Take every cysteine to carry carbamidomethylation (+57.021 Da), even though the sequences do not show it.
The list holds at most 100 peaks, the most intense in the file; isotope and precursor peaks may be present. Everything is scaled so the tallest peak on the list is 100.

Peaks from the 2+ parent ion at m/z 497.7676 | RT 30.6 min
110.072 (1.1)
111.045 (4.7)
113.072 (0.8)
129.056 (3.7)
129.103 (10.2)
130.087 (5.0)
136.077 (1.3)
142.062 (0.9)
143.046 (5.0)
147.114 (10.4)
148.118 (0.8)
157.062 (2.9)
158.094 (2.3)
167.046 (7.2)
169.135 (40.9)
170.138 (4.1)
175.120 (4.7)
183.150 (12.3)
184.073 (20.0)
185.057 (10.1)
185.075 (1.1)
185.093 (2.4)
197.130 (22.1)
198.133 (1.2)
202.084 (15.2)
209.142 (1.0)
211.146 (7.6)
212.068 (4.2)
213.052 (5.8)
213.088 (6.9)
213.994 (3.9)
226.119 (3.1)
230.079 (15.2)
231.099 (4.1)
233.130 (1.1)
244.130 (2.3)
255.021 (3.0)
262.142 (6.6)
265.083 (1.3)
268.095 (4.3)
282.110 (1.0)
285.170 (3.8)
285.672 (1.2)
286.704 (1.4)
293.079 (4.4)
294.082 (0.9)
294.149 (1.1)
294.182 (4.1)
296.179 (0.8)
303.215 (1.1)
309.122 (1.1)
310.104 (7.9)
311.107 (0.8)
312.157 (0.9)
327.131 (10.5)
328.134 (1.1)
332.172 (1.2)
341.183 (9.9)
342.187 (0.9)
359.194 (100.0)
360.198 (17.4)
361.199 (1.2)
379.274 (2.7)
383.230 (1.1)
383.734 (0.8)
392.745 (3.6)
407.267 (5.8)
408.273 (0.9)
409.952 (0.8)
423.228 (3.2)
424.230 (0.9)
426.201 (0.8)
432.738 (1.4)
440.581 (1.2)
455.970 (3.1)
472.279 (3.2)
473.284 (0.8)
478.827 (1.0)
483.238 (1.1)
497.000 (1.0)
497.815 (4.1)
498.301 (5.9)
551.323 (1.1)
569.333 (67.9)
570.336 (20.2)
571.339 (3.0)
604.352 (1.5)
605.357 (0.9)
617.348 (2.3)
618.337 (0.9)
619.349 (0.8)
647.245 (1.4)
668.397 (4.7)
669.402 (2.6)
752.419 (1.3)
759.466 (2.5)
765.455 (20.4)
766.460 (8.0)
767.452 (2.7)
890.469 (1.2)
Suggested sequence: NDPVPIPDK
Probability correct: 99%
Elemental formula: C44H71N11O15; Calculated monoisotopic mass: 993.5131 Da; Share of listed intensity explained: 77%; Protein's organism: Homo sapiens; Measured neutral mass: 993.521 Da
Fragment matches: 359.19 y3+, 569.33 y5+, 169.14 int PV-CO, 197.13 int PV, 765.46 y7+, 570.34 y5+ iso1, 360.20 y3+ iso1, 230.08 b2+, 202.08 a2+, 183.15 int PI-CO, 327.13 b3+, 147.11 y1+, 129.10 y1-H2O+, 341.18 y3-H2O+, 766.46 y7+ iso1, 310.10 b3-NH3+, 211.15 int PI, 213.09 int DP, 262.14 y2+, 213.05 b2-NH3+, 407.27 int PVPI, 130.09 y1-NH3+, 668.40 y6+, 212.07 b2-H2O+, 294.18 int PVP, 170.14 int PV-CO iso1, 285.17 y5++, 423.23 int PIPD, 472.28 y4+, 571.34 y5+ iso2, 669.40 y6+ iso1, 185.09 int DP-CO, 244.13 y2-H2O+, 198.13 int PV iso1, 285.67 y5++ iso1, 361.20 y3+ iso2, 309.12 b3-H2O+, 328.13 b3+ iso1, 383.23 y7++, 551.32 y5-H2O+, 408.27 int PVPI iso1, 424.23 int PIPD iso1, 312.16 int DPV, 342.19 y3-H2O+ iso1, 426.20 b4+, 311.11 b3-NH3+ iso1, 383.73 y7++ iso1, 473.28 y4+ iso1, 619.35 int PVPIPD, 148.12 y1+ iso1

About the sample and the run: Origin (species): Homo sapiens. Method used for fragmentation: HCD.